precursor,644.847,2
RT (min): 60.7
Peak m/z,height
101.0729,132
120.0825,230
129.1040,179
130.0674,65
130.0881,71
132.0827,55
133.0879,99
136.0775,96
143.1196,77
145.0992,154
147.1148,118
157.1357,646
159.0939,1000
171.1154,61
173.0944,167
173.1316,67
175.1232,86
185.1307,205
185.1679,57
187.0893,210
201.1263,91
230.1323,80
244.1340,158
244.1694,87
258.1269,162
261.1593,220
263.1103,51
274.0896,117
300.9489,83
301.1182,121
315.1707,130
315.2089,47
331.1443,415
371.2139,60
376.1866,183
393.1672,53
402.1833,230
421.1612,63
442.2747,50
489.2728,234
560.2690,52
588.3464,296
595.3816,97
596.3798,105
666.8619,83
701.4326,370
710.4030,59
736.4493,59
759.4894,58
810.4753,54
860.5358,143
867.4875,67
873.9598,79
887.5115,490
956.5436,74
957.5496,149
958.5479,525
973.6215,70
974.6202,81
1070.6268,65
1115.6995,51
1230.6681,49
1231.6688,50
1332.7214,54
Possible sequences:
#1 SGWAWLVLDGGK (prob. 0.99)
Mods: none | Chemical formula: C61H89N15O16 | Theoretical neutral mass: 1287.6612 Da | Measured neutral mass: 1287.679 Da | Residues whose order the peaks leave open: S1-W3
Peak assignments: {"129.10": "y1-18", "130.09": "y1-17", "147.11": "y1", "159.09": "imm W", "230.13": "internal-WA-28", "244.13": "y3-17", "258.13": "internal-WA", "261.16": "y3", "331.14": "b3", "371.21": "internal-AWL", "376.19": "y4", "402.18": "b4", "489.27": "y5", "588.35": "y6", "701.43": "y7", "887.51": "y8", "958.55": "y9"}

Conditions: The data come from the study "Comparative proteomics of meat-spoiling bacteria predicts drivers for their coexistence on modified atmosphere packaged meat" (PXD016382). The sample: material: bacterial cells; medium: meat simulation medium; time: exponential growth phase. Digestion enzyme: trypsin. Fragment spectra were generated by HCD and measured on Q Exactive HF-X.